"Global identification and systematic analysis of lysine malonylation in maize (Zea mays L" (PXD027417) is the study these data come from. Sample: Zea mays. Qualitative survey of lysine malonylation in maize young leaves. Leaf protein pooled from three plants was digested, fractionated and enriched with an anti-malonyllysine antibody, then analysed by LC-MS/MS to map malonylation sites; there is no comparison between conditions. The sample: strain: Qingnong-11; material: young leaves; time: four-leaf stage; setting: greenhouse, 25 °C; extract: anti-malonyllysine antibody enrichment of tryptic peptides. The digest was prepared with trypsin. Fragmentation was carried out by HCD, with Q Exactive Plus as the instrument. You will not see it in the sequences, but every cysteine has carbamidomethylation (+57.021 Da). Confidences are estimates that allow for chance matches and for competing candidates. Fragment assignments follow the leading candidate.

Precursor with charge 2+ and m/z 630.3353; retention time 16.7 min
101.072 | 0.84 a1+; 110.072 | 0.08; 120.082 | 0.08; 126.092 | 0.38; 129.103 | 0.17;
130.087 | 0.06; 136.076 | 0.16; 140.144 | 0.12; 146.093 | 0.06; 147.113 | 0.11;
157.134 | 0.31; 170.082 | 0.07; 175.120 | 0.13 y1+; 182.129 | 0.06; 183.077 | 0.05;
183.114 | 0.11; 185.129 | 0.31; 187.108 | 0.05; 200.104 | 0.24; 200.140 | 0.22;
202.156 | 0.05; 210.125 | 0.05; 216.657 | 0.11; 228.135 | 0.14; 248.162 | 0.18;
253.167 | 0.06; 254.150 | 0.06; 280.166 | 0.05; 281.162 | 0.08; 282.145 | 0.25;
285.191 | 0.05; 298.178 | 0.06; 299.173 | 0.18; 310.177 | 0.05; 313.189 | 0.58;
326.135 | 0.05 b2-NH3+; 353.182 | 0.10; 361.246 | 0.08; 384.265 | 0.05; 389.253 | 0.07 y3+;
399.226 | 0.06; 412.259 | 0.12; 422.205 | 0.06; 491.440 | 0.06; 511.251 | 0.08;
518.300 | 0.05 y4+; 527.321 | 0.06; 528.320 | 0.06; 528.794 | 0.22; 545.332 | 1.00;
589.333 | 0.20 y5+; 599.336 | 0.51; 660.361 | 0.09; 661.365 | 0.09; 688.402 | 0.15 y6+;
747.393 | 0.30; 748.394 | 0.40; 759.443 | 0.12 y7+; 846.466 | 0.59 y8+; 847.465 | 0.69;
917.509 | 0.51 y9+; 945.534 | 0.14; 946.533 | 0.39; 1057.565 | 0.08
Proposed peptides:
- QK[Malonyl]ASAVAELTR [confident, 99%]
Modified residues: malonylation on K2 | Chemical formula: C52H90N16O20 | Intensity explained: 23% | Cleavages seen: 8 of 10 | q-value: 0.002 | Residues whose order the peaks leave open: Q1-K2, L9-T10